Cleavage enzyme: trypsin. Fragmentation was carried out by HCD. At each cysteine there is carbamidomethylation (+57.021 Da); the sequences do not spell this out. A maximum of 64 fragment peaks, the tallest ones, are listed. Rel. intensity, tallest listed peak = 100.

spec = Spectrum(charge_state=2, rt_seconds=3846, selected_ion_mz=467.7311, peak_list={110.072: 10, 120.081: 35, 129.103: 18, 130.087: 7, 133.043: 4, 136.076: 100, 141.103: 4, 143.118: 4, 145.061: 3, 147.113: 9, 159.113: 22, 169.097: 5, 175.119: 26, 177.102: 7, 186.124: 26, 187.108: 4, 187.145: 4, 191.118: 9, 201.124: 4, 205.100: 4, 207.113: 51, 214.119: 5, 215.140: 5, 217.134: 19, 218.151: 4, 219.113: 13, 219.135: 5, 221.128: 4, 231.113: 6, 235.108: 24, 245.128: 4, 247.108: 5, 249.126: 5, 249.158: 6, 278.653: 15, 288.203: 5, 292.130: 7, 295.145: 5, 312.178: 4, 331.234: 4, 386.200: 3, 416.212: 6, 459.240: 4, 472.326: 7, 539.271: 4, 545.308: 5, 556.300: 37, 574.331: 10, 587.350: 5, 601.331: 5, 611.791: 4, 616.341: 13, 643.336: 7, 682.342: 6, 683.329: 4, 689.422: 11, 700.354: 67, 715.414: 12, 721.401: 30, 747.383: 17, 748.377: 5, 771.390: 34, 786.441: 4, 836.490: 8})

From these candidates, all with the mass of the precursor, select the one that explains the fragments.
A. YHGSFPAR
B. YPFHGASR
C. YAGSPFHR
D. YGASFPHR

C, i.e. YAGSPFHR. Match counts for b and y ions: 3 for A, 3 for B, 10 for C and 8 for D.

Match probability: 99%
Fragment ions: 136.076 Y immonium; 700.354 y(6); 207.113 a(2); 556.300 y(4); 120.081 F immonium; 771.390 y(7); 175.119 y(1); 235.108 b(2); 217.134 internal PF-CO; 278.653 y(4) 2+; 110.072 H immonium; 292.130 b(3); 643.336 y(5); 682.342 y(6)-H2O; 245.128 internal PF; 312.178 y(2); 539.271 y(4)-NH3; 683.329 y(6)-NH3; 145.061 internal GS; 386.200 y(7) 2+